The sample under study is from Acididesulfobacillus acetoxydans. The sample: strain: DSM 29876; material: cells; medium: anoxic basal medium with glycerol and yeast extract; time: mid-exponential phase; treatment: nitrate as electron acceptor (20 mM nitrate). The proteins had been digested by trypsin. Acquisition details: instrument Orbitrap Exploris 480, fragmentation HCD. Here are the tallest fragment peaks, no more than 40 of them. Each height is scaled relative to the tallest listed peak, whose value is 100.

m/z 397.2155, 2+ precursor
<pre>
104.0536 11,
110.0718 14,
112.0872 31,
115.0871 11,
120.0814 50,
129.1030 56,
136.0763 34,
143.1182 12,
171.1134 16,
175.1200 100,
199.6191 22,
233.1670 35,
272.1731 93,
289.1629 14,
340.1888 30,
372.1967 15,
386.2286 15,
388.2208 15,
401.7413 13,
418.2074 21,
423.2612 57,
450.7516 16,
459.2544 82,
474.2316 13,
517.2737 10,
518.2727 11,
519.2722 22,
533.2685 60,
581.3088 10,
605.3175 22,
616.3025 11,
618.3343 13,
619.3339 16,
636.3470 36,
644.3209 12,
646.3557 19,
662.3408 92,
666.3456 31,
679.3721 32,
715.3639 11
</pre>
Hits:
#1 FLAASER | high, 95%
PTMs: none
Chemical formula: C35H56N10O11
Theoretical neutral mass: 792.4130 Da
Precursor error: +4.3 ppm
Matched intensity: 25%
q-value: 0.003
From protein: ChrB protein (DEACI_0944, A0A8S0Y0R7)
Organism: Acididesulfobacillus acetoxydans
What each peak is: imm R-17 (112.0872), imm F (120.0814), y1 (175.1200), a2 (233.1670), y5 (533.2685), y6 (646.3557)